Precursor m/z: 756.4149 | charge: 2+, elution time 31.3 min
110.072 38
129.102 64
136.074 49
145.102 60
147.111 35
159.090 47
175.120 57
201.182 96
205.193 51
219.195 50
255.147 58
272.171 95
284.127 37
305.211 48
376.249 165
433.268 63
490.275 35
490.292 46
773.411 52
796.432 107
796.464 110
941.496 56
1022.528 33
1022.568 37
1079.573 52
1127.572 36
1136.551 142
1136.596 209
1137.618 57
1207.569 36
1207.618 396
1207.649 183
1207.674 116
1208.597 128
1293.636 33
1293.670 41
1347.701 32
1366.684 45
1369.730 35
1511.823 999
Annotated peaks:
175.120: y1
272.171: y2
796.432: y7
1022.528: y9
1079.573: y10
1136.596: y11
376.249: b1
433.268: b2
490.292: b3
773.411: b6
941.496: b8
1127.572: b9
255.147: y2-NH3
1511.823: prec
159.090: imm(W)
305.211: whole tag
Suggested sequence: (itraq8)-AGGPEGPAWLPR
ID confidence: 0.99
Mods: an iTRAQ 8-plex tag on the N-terminus
Molecular formula: C62[13C]7H106N19[15N]O18
Theoretical neutral mass: 1510.8199 Da
Matched intensity: 53%
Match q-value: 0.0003
From protein: Tubulin--tyrosine ligase-like protein 12 SET-like domain-containing protein (TTLL12, A0ABI7ZRJ5)
Species: Felis catus
Residues the ladder does not order: P4-E5, P7-A8

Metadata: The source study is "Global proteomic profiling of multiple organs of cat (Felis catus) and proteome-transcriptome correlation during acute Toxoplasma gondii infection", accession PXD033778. Organism of origin: Felis catus. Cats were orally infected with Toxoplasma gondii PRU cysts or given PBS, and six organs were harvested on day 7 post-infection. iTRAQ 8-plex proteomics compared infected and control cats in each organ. Sample details: time: 7 days post-infection. Digest: trypsin. Acquisition was done on TripleTOF 5600.